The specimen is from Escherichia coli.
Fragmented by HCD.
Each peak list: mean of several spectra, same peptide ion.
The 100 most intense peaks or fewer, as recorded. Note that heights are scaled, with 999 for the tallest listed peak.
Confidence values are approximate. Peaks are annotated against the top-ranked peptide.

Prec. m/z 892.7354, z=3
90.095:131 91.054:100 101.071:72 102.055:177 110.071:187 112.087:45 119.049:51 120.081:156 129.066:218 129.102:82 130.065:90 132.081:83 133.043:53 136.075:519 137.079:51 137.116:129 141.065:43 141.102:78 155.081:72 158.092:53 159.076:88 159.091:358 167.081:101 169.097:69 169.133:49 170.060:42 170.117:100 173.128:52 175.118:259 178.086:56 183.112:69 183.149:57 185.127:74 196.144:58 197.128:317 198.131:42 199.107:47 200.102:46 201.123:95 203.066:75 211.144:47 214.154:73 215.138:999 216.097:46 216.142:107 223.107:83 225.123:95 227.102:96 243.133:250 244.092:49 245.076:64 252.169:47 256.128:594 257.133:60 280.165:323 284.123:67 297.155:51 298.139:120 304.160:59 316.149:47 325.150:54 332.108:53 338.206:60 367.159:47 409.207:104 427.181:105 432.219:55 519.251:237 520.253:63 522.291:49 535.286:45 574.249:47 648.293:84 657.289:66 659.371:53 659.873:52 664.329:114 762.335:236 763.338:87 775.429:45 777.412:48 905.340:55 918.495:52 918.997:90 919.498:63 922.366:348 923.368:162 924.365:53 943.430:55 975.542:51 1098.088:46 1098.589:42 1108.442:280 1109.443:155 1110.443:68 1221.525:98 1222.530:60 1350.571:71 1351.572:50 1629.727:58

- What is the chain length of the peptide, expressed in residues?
  It has 22 residues.

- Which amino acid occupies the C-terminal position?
  R = arginine.

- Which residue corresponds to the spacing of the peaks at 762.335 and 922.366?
  A residue mass of 160.031, that of cysteine (C) with carbamidomethylation, matches the observed gap of 160.031.

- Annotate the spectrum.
  175.12	y1
304.16	y2
432.22	y3
519.25	y4
648.29	y5
762.34	y6
922.37	y7
1108.44	y8
1221.53	y9
1350.57	y10
243.13	b2
158.09	y1-NH3
905.34	y7-NH3
1629.73	y13-H2O
225.12	b2-H2O
338.21	b3-H2O
102.06	a1
215.14	a2
284.12	EPG internal
574.25	IWC[+57.0215]N internal
101.07	imm Q
112.09	imm R-NH3
133.04	imm C(cam)
159.09	imm W
216.14	a2 iso1
520.25	y4 iso1
763.34	y6 iso1
923.37	y7 iso1
924.37	y7 iso2
1109.44	y8 iso1
1110.44	y8 iso2
1222.53	y9 iso1
1351.57	y10 iso1

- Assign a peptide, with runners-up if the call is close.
  EILS[+57.0215]DEPGMSPLEIWC[+57.0215]NESQER (99%)

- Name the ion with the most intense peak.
  m/z 215.138 is labelled a2, which refers to the first 2 residues (EI), charge 1+, minus CO.

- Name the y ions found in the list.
  y1, y2, y3, y4, y5, y6, y7, y8, y9 and y10.